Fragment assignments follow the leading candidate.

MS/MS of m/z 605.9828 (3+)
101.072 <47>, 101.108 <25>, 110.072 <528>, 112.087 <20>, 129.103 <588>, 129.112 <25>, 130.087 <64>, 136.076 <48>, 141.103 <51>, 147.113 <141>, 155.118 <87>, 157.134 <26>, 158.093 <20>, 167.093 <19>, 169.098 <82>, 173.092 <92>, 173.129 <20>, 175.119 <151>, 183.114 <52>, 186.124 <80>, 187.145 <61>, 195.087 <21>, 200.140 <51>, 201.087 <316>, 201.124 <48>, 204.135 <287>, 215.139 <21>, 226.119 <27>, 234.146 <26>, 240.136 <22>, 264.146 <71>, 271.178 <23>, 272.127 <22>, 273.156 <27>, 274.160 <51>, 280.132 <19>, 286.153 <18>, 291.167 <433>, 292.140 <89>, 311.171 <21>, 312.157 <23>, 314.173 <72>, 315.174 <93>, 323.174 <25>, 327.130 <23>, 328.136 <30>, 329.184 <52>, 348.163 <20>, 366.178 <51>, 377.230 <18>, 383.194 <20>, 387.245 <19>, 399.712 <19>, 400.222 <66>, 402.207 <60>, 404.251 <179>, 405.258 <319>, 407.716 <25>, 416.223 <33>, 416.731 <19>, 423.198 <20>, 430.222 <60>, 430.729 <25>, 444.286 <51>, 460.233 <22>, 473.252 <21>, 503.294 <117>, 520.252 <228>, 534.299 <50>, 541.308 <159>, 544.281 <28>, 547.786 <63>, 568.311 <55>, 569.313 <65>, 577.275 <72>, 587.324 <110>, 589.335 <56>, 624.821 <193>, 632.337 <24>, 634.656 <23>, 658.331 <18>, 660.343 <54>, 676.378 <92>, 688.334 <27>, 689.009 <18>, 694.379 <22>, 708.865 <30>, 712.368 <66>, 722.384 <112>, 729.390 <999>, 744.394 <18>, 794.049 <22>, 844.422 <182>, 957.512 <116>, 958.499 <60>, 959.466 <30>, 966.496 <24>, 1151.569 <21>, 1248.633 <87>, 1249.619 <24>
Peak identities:
- 175.12: y1+ +R
- 503.29: y4+ +TVQ
- 632.34: y5+ +E
- 729.39: y6+ +P
- 844.42: y7+ +D
- 957.51: y8+ +L
- 547.79: y9++ +H
- 1151.57: y10+ +G
- 1248.63: y11+ +P
- 624.82: y11++
- 660.34: y12++ +A
- 708.87: y13++ +P
- 744.39: y14++ +A
- 200.14: b2+ +KA
- 329.18: b3+ +E
- 400.22: b4+ +A
- 568.31: b6+ +PA
- 722.38: b8+ +PG
- 430.22: b9++ +H
- 544.28: b11++ +LD
- 158.09: y1-NH3+
- 286.15: y2-NH3+
- 712.37: y6-NH3+
- 183.11: b2-NH3+
- 311.17: b3-H2O+
- 312.16: b3-NH3+
- 383.19: b4-NH3+
- 240.14: b5-H2O++
- 101.11: a1+
- 226.12: int. APG
- 272.13: int. AEA
- 292.14: int. PGH
- 323.17: int. PAPG
- 366.18: int. HLD
- 423.20: int. GHLD
- 460.23: int. PAPGH
- 520.25: int. PGHLD
- 101.07: immonium Q
- 110.07: immonium H
- 112.09: immonium R-NH3
- 129.11: immonium R
Rank 1: KAEAPAPGHLDPETVQR
Assignment confidence: 0.99
Could also be: none
Precursor mass error: -0.5 ppm; Bonds covered: 13 of 16; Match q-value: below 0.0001; From protein: MIF4G domain-containing protein (NCU07868, U9WGE0); Measured neutral mass: 1814.927 Da; Stretches of unproven order: K1-A2, T14-Q16

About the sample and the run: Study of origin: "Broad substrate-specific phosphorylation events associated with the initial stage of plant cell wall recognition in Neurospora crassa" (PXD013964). Source species: Neurospora crassa. Sample conditions: strain: FGSC 2489; genotype: wild type; medium: Vogel's salts, pre-grown on 2% sucrose; treatment: D-galacturonic acid + L-rhamnose; dose: 1 mM each; time: 2 minute. Peptides were generated by digestion with trypsin. The peptides were measured on Q Exactive.